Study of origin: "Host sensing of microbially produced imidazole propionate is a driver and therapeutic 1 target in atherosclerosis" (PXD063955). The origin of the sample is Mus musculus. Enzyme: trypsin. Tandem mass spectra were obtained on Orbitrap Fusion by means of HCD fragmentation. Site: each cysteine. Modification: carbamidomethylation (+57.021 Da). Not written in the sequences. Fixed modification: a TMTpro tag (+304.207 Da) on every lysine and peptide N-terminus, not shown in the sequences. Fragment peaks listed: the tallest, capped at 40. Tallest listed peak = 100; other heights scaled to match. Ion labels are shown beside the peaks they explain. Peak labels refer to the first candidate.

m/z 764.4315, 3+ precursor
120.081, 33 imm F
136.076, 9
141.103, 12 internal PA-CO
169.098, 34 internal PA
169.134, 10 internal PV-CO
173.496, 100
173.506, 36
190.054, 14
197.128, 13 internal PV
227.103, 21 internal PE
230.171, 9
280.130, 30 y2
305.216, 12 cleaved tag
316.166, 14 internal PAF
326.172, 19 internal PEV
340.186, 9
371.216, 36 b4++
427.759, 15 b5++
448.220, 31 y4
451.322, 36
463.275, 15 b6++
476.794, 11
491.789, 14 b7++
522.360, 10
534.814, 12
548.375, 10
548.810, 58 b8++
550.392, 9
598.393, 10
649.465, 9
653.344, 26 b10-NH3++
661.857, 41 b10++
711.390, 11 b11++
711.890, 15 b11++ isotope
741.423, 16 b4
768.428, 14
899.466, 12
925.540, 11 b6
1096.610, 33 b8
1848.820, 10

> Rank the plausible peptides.
- HIADLAGNPEVILPVPAFN, 0.99